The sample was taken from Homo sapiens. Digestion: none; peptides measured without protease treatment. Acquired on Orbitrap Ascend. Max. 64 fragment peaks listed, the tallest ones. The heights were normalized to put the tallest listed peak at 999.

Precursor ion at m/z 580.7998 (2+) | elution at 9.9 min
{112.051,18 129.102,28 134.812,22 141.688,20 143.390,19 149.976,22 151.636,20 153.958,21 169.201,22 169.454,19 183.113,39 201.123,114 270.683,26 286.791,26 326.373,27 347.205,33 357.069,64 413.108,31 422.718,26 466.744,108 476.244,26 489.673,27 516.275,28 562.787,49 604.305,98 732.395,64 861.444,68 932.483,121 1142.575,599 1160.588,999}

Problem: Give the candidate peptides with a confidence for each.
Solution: EVAEKQEATR (prob. 0.99)

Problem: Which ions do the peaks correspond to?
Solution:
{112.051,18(unknown) 129.102,28(unknown) 134.812,22(unknown) 141.688,20(unknown) 143.390,19(unknown) 149.976,22(unknown) 151.636,20(unknown) 153.958,21(unknown) 169.201,22(unknown) 169.454,19(unknown) 183.113,39(unknown) 201.123,114(a2) 270.683,26(unknown) 286.791,26(unknown) 326.373,27(unknown) 347.205,33(y3) 357.069,64(unknown) 413.108,31(unknown) 422.718,26(y7-NH3^2) 466.744,108(y8^2) 476.244,26(y4) 489.673,27(unknown) 516.275,28(y9^2) 562.787,49(unknown) 604.305,98(y5) 732.395,64(y6) 861.444,68(y7) 932.483,121(y8) 1142.575,599(unknown) 1160.588,999(precursor)}

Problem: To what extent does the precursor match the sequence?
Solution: Referenced to the computed m/z of 580.7989, the error is +1.5 ppm.

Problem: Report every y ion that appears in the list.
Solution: y3, y4, y5, y6, y7, y8 and y9.

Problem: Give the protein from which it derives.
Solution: Nuclear mitotic apparatus protein 1 (NUMA1, Q14980), residues 569 to 578.

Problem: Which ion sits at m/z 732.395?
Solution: m/z 732.395 is due to y6, that is, the last 6 residues (KQEATR), charge 1+.